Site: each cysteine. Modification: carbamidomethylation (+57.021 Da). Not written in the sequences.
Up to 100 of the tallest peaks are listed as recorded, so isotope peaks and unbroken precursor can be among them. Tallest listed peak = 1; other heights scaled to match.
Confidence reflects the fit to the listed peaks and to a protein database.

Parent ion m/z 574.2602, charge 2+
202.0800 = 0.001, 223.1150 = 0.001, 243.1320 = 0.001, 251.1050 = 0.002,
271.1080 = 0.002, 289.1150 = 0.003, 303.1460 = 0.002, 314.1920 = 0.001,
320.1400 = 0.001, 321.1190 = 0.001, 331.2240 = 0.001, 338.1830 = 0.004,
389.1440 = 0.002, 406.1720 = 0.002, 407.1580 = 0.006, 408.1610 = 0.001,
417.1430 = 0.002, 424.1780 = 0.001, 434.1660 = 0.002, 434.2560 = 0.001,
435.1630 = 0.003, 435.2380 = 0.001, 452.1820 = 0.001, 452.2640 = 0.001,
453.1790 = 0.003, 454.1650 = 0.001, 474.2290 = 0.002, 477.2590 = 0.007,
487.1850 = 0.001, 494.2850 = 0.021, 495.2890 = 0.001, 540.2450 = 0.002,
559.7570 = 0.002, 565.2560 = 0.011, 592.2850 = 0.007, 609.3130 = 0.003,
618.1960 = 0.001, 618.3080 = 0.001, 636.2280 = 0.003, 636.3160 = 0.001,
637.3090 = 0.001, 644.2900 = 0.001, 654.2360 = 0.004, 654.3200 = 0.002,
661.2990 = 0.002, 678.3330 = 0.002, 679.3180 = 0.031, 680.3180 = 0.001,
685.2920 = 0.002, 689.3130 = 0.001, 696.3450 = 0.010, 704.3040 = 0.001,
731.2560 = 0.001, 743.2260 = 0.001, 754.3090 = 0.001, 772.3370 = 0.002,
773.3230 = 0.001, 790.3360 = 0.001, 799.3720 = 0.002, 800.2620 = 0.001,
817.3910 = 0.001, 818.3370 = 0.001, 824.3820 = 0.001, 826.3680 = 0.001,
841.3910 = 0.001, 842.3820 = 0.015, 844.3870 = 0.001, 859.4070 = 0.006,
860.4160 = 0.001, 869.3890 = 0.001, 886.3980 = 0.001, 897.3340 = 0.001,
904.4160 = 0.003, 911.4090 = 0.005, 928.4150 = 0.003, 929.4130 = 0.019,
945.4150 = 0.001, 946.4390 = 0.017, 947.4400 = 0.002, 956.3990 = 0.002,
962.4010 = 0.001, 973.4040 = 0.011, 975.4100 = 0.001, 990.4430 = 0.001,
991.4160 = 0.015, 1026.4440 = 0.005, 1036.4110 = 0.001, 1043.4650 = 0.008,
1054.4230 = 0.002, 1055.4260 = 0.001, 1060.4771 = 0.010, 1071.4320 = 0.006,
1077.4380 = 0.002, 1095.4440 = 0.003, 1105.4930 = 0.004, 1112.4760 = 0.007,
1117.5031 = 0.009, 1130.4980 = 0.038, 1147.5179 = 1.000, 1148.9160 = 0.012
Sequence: SNSYSDYRR (good)
Modifications: none
Calculated mass: 1146.5054 Da
Precursor neutral mass: 1146.506 Da
Residues whose order the peaks leave open: none
Peaks accounted for: precursor+ = 1147.5179; y5-NH3+ = 679.3180; y3+ = 494.2850; y7-NH3+ = 929.4130; y7+ = 946.4390; y6-NH3+ = 842.3820; precursor-H2O++ = 565.2560; b8+ = 973.4040; y5+ = 696.3450; y8+ = 1060.4771; y8-NH3+ = 1043.4650; y3-NH3+ = 477.2590; y4-NH3+ = 592.2850; y6+ = 859.4070; b6+ = 654.2360; b3+ = 289.1150; y7-H2O+ = 928.4150; b6-H2O+ = 636.2280; y4+ = 609.3130; y5-H2O+ = 678.3330; b3-H2O+ = 271.1080; b4-H2O+ = 434.1660; y7+ 13C = 947.4400; y6-H2O+ = 841.3910; y6+ 13C = 860.4160; y3+ 13C = 495.2890; b4+ = 452.1820; y5-NH3+ 13C = 680.3180; y2-NH3+ = 314.1920; b7-NH3+ = 800.2620; b2+ = 202.0800; y2+ = 331.2240

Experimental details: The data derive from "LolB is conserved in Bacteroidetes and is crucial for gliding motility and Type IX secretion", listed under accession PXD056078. The sample originates from Flavobacterium johnsoniae. Proteins were subjected to digestion with trypsin. The data come from timsTOF Pro.